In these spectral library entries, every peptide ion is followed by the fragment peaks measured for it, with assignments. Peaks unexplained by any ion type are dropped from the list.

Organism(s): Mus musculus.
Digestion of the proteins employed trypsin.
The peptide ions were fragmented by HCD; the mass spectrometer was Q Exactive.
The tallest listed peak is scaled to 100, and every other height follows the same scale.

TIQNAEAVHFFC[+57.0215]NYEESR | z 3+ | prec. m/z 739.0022
175.1189(14) = y1
187.1440(100) = a2
215.1388(22) = b2
243.1090(10) = QN internal
262.1503(13) = y2
694.7855(16) = y10++
797.3455(12) = y6
879.8813(18) = y14++
936.8981(15) = y15++
937.4048(22) = y15++ isotope
991.9213(10) = y16-H2O++
992.4102(24) = y16-NH3++
1000.9310(15) = y16++
1104.4425(19) = y8
1251.4940(25) = y9
1388.5787(16) = y10
Match probability: 99%

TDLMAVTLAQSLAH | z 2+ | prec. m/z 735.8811
110.0714(34) = immonium H
156.0768(40) = y1
185.1279(43) = LA internal
201.1229(32) = VT internal
217.0813(77) = b2
217.1374(24) = LM-CO internal
227.1141(25) = y2
245.1306(24) = LM internal
330.1630(100) = b3
427.2300(26) = y4
461.2078(21) = b4
626.3210(58) = y6
739.4071(28) = y7
840.4536(62) = y8
939.5212(48) = y9
1010.5576(34) = y10
1027.5188(24) = b10-NH3
Match probability: 99%

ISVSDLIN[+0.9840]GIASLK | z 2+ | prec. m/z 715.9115
129.1021(25) = y1-H2O
130.0861(14) = y1-NH3
147.1129(29) = y1
159.1129(23) = SV-CO internal
173.1284(35) = a2
183.1127(21) = b2-H2O
187.1074(30) = SV internal
199.1808(18) = LI-CO internal
201.1234(79) = b2
227.1756(18) = LI internal
260.1968(11) = y2
282.1807(37) = b3-H2O
284.1231(12) = VSD-H2O internal
302.1346(15) = VSD internal
316.1512(15) = SDL internal
347.2284(14) = y3
387.2243(13) = b4
418.2657(19) = y4
429.2342(10) = SDLI internal
484.2384(27) = b5-H2O
502.2505(17) = b5
588.3723(36) = y6
597.3247(11) = b6-H2O
703.4001(100) = y7
816.4815(66) = y8
929.5674(23) = y9
1044.5845(27) = y10
1131.6283(64) = y11
Match probability: 99%